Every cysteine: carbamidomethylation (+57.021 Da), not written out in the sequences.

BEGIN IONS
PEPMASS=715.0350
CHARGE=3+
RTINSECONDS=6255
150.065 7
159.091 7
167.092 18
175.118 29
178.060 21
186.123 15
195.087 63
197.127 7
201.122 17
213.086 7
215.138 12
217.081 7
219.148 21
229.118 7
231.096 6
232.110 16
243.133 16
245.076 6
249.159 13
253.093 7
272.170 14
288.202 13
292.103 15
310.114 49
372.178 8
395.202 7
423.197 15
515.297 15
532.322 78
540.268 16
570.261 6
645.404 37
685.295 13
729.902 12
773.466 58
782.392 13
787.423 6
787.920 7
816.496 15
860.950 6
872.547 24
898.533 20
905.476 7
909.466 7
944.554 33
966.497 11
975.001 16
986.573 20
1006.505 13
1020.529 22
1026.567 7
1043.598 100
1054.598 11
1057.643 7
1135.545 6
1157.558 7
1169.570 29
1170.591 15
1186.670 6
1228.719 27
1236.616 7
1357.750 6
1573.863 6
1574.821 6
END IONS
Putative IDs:
* GHDLFDTEGKGNVQLPFIR (near certain)
Precursor mass error: -1.2 ppm; Intensity explained: 65%; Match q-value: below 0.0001; Source protein: DUOX (MEDL_49122, A0A8S3TSJ0); Taxon: Mytilus edulis; Precursor neutral mass: 2142.083 Da; Residues the ladder does not order: G1-H2, G9-K10, P16-F17
What each peak is: a2 at 167.092, y1 at 175.118, int GK at 186.123, b2 at 195.087, int DL-CO at 201.122, int TE-H2O at 213.086, int DT at 217.081, int DL at 229.118, int TE at 231.096, int HD at 253.093, y2 at 288.202, b3-H2O at 292.103, b3 at 310.114, a4 at 395.202, b4 at 423.197, y4-NH3 at 515.297, y4 at 532.322, b5 at 570.261, y5 at 645.404, b6 at 685.295, y13(2+) at 729.902, y6 at 773.466, y14(2+) at 787.423, y14(2+) iso1 at 787.920, y15(2+) at 860.950, y7 at 872.547, y17-NH3(2+) at 966.497, y17(2+) at 975.001, y8 at 986.573, y9-NH3 at 1026.567, y9 at 1043.598, y11 at 1228.719, y12 at 1357.750

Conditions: In terms of species, the sample is from Mytilus edulis. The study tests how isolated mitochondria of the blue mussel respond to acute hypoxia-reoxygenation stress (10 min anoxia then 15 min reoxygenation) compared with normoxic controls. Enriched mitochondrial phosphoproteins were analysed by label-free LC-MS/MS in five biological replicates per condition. Sample conditions: material: digestive gland mitochondria; extract: phosphoprotein enrichment; treatment: hypoxia-reoxygenation (10 min anoxia, 15 min reoxygenation). Protease for the digest: trypsin. Data were collected on Q Exactive.